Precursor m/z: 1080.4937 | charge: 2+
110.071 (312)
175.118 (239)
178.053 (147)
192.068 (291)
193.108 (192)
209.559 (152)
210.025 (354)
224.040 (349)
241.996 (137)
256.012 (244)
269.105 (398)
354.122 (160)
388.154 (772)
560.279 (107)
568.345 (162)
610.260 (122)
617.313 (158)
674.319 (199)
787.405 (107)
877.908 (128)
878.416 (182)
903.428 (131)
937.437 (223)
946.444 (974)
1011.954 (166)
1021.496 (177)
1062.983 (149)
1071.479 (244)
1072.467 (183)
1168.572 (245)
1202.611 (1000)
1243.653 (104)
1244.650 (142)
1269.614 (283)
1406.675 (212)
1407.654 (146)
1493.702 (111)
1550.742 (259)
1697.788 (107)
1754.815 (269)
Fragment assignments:
m/z 110.071: immonium H
m/z 175.118: y1
m/z 269.105: b2
m/z 388.154: b3-H2O
m/z 560.279: y5
m/z 610.260: b5
m/z 674.319: y6
m/z 787.405: y7
m/z 877.908: y16^2
m/z 878.416: y16^2 isotope
m/z 937.437: y17-H2O^2
m/z 946.444: y17^2
m/z 1011.954: y18^2
m/z 1021.496: y9
m/z 1071.479: precursor-H2O^2
m/z 1168.572: y10
m/z 1269.614: y11
m/z 1406.675: y12
m/z 1493.702: y13
m/z 1550.742: y14
m/z 1697.788: y15
m/z 1754.815: y16
Peptide: HMHGFGSHTFSFINAANER (confidence 99%)
Formula: C95H134N30O27S; Monoisotopic mass: 2158.9755 Da; Precursor neutral mass: 2158.973 Da; Stretches of unproven order: S11-F12, A15-E18

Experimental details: The digest was prepared with trypsin. The instrument in this experiment was Q Exactive HF.